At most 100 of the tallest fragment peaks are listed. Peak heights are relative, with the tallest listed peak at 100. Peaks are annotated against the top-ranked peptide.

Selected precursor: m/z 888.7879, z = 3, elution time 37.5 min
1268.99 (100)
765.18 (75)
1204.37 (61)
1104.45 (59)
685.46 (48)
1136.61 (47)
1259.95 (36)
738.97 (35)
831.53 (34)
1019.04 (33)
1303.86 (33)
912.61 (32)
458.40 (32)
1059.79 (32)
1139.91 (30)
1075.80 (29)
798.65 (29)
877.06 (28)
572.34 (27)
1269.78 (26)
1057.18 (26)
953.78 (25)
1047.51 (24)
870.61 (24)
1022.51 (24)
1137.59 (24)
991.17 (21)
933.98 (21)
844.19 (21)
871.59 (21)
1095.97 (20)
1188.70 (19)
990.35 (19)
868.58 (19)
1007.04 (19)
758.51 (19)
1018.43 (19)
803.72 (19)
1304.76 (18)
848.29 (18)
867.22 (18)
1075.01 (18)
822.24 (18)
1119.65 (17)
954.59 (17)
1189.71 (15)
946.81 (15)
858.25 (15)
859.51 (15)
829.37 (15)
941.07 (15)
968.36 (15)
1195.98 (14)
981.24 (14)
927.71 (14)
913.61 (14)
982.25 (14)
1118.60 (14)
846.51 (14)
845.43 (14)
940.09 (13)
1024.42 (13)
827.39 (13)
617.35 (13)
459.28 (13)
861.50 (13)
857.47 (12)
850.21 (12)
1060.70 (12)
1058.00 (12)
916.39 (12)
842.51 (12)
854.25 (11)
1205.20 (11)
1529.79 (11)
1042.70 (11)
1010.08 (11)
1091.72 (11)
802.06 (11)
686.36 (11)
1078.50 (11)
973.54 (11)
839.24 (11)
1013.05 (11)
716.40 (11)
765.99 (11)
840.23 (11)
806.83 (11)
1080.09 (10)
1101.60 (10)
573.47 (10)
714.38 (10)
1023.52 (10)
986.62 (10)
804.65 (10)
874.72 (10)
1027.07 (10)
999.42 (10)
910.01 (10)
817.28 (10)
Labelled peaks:
458.40	y4
459.28	y4 13C
572.34	y5
573.47	y5 13C
685.46	y6
686.36	y6 13C
716.40	y12(2+)
738.97	b12(2+)
758.51	b6
765.18	y13(2+)
798.65	y7
803.72	b13(2+)
822.24	y14(2+)
842.51	b7-17
859.51	b7
877.06	b14(2+)
912.61	y8
913.61	y8 13C
933.98	b15(2+)
1022.51	b8
1023.52	b8 13C
1042.70	y9-17
1059.79	y9
1060.70	y9 13C
1104.45	b18(2+)
1118.60	b9-18
1136.61	b9
1137.59	b9 13C
1139.91	y19(2+)
1188.70	y10
1189.71	y10 13C
1204.37	y20(2+)
1259.95	b21(2+)
1268.99	y21(2+)
1303.86	y11
1304.76	y11 13C
Candidate peptides: {"KEEELETYNPKDEFNILNPLTK": "very high"}
Precursor error: +3.3 ppm
Share of listed intensity explained: 51%
Protein's organism: Mesomycoplasma hyopneumoniae
Observed mass: 2663.342 Da
Residues whose order the peaks leave open: E4-E6, P19-T21

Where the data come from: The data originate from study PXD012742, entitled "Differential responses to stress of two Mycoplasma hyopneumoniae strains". The study covers Mesomycoplasma hyopneumoniae J and Mesomycoplasma hyopneumoniae 7448. The sample: strain: 7448; treatment: control (no stress). Cleavage enzyme: trypsin. For these measurements the instrument was LTQ Orbitrap Elite and fragmentation was done by CID. The fragment scans are low resolution (about ±0.5 m/z).